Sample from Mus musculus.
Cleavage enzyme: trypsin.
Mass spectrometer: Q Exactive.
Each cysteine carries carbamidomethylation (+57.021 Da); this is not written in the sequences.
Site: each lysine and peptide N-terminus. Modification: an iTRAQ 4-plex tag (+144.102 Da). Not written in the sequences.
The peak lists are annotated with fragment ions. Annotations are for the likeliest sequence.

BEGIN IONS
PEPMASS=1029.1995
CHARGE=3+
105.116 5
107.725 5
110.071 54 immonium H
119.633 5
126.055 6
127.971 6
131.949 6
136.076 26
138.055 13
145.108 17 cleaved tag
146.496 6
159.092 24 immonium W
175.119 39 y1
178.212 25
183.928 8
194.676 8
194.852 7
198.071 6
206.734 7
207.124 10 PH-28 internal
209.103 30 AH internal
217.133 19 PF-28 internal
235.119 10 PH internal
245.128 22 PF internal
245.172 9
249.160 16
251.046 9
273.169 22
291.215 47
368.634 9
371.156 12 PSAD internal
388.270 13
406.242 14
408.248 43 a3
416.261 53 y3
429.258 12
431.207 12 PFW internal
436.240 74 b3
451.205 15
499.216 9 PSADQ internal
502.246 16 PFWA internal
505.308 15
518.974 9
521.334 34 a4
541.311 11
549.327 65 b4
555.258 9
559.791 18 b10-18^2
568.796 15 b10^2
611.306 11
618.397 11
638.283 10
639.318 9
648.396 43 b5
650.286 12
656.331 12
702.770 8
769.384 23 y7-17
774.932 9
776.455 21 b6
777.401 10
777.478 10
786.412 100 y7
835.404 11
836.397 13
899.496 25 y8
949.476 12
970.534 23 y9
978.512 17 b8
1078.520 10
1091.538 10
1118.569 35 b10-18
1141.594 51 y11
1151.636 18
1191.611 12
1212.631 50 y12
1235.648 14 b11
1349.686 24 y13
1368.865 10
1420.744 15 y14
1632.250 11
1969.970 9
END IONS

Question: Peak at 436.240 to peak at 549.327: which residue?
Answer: Between the peaks lies a gap of 113.087, matching leucine or isoleucine (L/I), for which the residue mass is 113.084.

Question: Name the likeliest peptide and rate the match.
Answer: GPHLVQSDGTVPFWAHAGNAIPSADQIR
Confidence in the match: 0.99
Lower-ranked matches: nothing close

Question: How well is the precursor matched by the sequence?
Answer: theoretical_mz=1029.1957; error=+3.7 ppm.

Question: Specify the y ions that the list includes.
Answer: y1, y3, y7, y8, y9, y11, y12, y13 and y14.

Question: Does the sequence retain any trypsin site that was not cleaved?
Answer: No.

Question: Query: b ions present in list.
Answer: b3, b4, b5, b6, b8, b10 and b11.